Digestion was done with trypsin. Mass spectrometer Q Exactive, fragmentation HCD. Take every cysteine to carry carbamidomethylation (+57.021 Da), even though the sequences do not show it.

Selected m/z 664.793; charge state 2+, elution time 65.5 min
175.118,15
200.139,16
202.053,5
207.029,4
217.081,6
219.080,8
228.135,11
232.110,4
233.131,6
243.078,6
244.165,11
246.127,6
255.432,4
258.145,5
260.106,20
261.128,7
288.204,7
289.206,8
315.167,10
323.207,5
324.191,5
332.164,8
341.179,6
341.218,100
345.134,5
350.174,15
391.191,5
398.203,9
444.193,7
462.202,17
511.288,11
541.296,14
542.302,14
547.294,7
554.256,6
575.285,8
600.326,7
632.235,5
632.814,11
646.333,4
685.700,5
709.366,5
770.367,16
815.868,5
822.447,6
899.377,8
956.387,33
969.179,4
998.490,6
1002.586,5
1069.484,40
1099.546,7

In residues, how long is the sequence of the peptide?
Residues: 11.

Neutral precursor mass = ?
1327.571 Da; that is (m/z − 1.00728) times 2.

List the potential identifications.
  VCLGETDYSER (0.99)

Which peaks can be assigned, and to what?
175.118: y1, 391.191: y3, 554.256: y4, 899.377: y7, 956.387: y8, 1069.484: y9, 260.106: b2, 232.110: a2